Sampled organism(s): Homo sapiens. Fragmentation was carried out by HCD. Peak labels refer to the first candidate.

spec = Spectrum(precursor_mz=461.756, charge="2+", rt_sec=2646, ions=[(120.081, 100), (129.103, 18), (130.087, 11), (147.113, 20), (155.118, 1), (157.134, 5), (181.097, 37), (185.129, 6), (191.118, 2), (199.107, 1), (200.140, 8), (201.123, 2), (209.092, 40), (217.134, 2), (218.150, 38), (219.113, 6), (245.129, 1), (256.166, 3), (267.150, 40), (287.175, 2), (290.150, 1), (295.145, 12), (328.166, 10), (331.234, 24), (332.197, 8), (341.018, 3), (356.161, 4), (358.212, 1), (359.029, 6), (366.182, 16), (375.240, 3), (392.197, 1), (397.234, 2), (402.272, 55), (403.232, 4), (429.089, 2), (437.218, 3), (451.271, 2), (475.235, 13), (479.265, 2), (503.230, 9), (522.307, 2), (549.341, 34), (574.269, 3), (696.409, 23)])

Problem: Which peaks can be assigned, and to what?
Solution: y1 = 147.113, y2 = 218.150, y3 = 331.234, y4 = 402.272, y5 = 549.341, y6 = 696.409, y7 2+ = 397.234, y1-H2O = 129.103, y1-NH3 = 130.087, y2-H2O = 200.140, y2-NH3 = 201.123, b2-H2O = 209.092, b3-H2O = 356.161, b4-H2O = 503.230, b5-H2O = 574.269, a2 = 199.107, int(AL-CO) = 157.134, int(AL) = 185.129, int(FA-CO) = 191.118, int(PF-CO) = 217.134, int(FA) = 219.113, int(PF) = 245.129, int(ALA) = 256.166, int(FF-CO) = 267.150, int(FF) = 295.145, int(FAL) = 332.197, int(FFA) = 366.182, int(PFF) = 392.197, int(FALA) = 403.232, int(FFAL) = 479.265, imm(F) = 120.081

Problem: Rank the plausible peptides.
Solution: EPFFALAK (secure, 99%)